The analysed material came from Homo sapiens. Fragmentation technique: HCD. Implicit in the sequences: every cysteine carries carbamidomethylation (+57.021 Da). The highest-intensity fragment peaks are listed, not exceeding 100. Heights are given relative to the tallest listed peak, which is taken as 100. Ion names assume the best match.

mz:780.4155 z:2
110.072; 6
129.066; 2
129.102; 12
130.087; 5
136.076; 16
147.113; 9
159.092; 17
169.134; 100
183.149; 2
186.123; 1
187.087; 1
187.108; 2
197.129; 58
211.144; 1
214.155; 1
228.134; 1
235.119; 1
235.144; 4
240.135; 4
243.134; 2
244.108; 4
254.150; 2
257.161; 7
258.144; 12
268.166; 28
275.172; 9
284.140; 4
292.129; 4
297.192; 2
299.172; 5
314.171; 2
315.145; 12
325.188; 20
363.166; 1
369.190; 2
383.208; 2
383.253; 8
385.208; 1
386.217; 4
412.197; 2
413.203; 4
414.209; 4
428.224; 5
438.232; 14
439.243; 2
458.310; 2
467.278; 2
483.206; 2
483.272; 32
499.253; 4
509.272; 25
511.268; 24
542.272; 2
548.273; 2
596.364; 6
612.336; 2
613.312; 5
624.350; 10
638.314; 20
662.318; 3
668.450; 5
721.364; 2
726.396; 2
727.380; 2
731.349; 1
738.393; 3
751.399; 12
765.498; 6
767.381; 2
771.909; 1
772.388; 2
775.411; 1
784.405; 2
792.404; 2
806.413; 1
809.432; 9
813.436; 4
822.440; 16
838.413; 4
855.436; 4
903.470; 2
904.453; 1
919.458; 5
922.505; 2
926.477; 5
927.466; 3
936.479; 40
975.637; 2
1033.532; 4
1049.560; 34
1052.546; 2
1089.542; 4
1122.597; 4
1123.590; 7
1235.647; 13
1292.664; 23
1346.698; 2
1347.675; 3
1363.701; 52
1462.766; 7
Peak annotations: 147.11 y1 +K | 275.17 y2 +Q | 438.23 y3 +Y | 509.27 y4 +A | 638.31 y5 +E | 751.40 y6 +L | 822.44 y7 +A | 936.48 y8 +N | 1049.56 y9 +I | 1235.65 y10 +W | 1292.66 y11 +G | 1363.70 y12 +A | 1462.77 y13 +V | 197.13 b2 +PV | 268.17 b3 +A | 325.19 b4 +G | 511.27 b5 +W | 624.35 b6 +I | 738.39 b7 +N | 809.43 b8 +A | 1122.60 b11 +LEA | 129.10 y1-H2O | 130.09 y1-NH3 | 257.16 y2-H2O | 258.14 y2-NH3 | 919.46 y8-NH3 | 721.36 b7-NH3 | 792.40 b8-NH3 | 169.13 a2 | 297.19 a4 | 483.27 a5 | 771.91 prec-NH3++ | 129.07 internal AG | 228.13 internal IN | 243.13 internal LE | 244.11 internal GW | 292.13 internal YQ | 299.17 internal INA | 314.17 internal ALE | 315.15 internal AGW | 363.17 internal AYQ | 385.21 internal ALEA | 136.08 immonium Y | 159.09 immonium W
Suggested sequence: PVAGWINALEAYQK - 0.99
Calculated monoisotopic mass: 1558.8144 Da
Mass error: +1.3 ppm
Intensity explained: 80%
Source protein: Cytosolic non-specific dipeptidase (CNDP2, Q96KP4)
Species: Homo sapiens
Precursor neutral mass: 1558.816 Da
Residues the ladder does not order: none